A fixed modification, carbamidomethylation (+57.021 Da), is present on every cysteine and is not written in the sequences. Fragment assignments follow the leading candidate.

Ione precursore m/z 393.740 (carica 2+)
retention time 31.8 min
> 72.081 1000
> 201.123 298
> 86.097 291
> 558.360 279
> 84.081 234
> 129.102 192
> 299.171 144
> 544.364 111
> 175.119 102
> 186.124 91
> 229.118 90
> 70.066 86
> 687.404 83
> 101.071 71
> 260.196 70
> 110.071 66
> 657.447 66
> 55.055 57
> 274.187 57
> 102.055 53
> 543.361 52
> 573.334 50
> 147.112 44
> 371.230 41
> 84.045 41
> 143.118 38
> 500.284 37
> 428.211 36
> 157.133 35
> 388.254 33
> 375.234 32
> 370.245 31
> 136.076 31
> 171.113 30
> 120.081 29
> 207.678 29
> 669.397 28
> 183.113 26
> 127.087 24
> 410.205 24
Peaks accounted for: 72.081 = Imm-V | 84.045 = Imm-E-H2O | 84.081 = Imm-K-NH3 | 86.097 = Imm-L/I | 101.071 = Imm-Q | 102.055 = Imm-E | 129.102 = y1-H2O | 143.118 = int GL-CO | 147.112 = y1 | 171.113 = int GL | 201.123 = a2 | 229.118 = b2 | 260.196 = y2 | 299.171 = int GLQ | 370.245 = y3-H2O | 371.230 = y3-NH3 | 388.254 = y3 | 428.211 = int EGLQ | 558.360 = y5 | 669.397 = y6-H2O | 687.404 = y6
Potential peptides:
#1 VEGLQLK 0.99
Mods: none | Elemental formula: C35H63N9O11 | Calculated mass: 785.4647 Da | Cleavages seen: 5 of 6 | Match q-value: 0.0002 | From protein: Thioredoxin reductase (RAM_47960, A0A9R0P8I3) | Taxon: Amycolatopsis mediterranei | Measured neutral mass: 785.465 Da

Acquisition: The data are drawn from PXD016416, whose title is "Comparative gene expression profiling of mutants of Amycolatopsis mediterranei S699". The origin of the sample is Amycolatopsis mediterranei S699. The sample: material: cells. The protease used was trypsin. The instrument used was Q Exactive.